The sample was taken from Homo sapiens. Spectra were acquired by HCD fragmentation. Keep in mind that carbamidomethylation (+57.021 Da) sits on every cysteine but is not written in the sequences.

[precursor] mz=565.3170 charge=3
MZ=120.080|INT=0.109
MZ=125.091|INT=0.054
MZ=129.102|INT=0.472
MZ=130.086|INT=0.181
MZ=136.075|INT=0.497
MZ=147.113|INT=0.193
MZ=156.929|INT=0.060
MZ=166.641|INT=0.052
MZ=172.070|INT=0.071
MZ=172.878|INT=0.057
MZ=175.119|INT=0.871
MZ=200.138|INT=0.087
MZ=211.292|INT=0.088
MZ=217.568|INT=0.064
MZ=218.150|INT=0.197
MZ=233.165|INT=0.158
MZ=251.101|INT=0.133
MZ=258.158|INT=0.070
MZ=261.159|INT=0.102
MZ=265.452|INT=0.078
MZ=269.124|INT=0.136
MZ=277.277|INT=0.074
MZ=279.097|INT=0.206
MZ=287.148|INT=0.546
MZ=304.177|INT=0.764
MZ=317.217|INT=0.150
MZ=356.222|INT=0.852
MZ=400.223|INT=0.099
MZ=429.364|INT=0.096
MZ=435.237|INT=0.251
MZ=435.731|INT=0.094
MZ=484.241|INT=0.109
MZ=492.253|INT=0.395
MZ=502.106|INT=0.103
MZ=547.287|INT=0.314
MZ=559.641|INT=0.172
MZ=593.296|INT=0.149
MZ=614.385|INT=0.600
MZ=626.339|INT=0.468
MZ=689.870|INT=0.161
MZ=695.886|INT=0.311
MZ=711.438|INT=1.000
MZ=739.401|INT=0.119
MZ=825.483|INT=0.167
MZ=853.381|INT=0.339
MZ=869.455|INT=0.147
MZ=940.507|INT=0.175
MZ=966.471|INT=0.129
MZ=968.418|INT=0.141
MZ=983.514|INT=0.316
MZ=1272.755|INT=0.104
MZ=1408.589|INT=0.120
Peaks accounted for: Imm-F = 120.080, y1-H2O = 129.102, y1-NH3 = 130.086, y1 = 147.113, y2-H2O = 200.138, y2 = 218.150, b2-NH3 = 287.148, b2 = 304.177, y3 = 317.217, y7^2 = 356.222, b7^2 = 435.237, b8^2 = 492.253, parent-NH3^3 = 559.641, y6 = 614.385, b5 = 626.339, y13^2 = 695.886, y7 = 711.438, y8 = 825.483, b7 = 869.455, y9 = 940.507, b8-NH3 = 966.471
Top candidate: FRPPQKDNPPSLVAK (confident, 99%)
Modifications: none
Error: -1.2 ppm
Intensity explained: 59%
Bond coverage: 9 of 14
Protein match: Serine/threonine-protein kinase PAK 6 (PAK6, Q9NQU5)
Residues: 291-305
Species: Homo sapiens